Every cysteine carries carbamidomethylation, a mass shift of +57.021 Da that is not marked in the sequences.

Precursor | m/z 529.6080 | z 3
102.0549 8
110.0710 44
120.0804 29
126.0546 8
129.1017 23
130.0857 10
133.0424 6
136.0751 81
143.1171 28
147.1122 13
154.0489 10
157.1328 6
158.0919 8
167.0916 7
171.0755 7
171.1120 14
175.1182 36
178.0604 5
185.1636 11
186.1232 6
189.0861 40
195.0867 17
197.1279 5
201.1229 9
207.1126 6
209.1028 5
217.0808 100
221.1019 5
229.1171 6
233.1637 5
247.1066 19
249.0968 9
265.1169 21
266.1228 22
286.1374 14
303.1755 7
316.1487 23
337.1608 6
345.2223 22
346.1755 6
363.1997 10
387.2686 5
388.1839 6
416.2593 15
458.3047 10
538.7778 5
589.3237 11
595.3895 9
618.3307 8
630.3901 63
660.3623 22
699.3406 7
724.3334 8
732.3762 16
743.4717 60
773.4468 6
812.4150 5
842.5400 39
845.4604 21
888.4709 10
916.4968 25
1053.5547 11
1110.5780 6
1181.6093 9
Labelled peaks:
* 175.1182 = y1 +R
* 345.2223 = y3 +GI
* 458.3047 = y4 +L
* 618.3307 = y5 +C
* 732.3762 = y6 +N
* 845.4604 = y7 +L
* 916.4968 = y8 +A
* 1053.5547 = y9 +H
* 1110.5780 = y10 +G
* 1181.6093 = y11 +A
* 158.0919 = y1-17
* 388.1839 = b3-18
* 724.3334 = b7-18
* 102.0549 = a1
* 265.1169 = a2
* 266.1228 = int. AGH
* 337.1608 = int. AGHA
* 110.0710 = imm. H
* 133.0424 = imm. C(cam)
* 136.0751 = imm. Y
Peptide: EYLAGHALNCLGIR - 99%
Calculated mass: 1585.8035 Da
Precursor mass error: -0.8 ppm
Explained intensity: 34%
Bond coverage: 10 of 13
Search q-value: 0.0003
Stretches of unproven order: E1-L3, G12-I13

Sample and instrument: The proteins were cleaved with trypsin. MS/MS acquired on Q Exactive. Processing: isotope clusters collapsed and converted to charge 1; other peaks left as measured.